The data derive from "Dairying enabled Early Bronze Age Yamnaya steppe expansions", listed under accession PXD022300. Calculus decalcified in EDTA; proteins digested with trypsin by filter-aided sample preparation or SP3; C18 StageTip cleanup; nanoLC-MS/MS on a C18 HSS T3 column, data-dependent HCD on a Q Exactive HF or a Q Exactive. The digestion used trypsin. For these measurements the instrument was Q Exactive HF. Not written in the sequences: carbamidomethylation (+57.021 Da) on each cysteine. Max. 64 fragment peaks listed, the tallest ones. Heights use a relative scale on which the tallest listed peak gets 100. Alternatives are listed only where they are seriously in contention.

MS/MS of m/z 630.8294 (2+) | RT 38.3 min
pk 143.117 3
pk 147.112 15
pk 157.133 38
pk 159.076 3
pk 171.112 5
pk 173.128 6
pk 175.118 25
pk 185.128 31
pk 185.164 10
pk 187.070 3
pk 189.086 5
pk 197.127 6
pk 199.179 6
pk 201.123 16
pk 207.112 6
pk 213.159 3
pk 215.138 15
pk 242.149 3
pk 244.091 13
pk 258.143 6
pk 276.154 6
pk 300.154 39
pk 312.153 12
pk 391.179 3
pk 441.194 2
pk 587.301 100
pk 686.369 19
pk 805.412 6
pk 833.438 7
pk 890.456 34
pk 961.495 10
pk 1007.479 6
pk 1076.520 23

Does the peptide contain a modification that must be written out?
Modifications to report: none.

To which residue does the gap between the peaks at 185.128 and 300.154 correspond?
Observed difference: 115.026. Matching residue: aspartate (D). Residue mass: 115.027.

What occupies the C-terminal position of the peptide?
Lysine, i.e. K.

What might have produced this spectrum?
1. LADAGFVPVDEK (almost certain)

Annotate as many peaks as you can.
  587.301 y5
  300.154 b3
  157.133 a2
  890.456 y8
  185.128 b2
  1076.520 y10
  686.369 y6
  147.112 y1
  244.091 internal DAG
  312.153 internal PVD
  961.495 y9
  833.438 y7
  258.143 y2-H2O
  197.127 internal VP
  276.154 y2
  187.070 internal AD
  391.179 y3
  159.076 internal AD-CO
  441.194 internal PVDE

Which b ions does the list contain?
b2 and b3.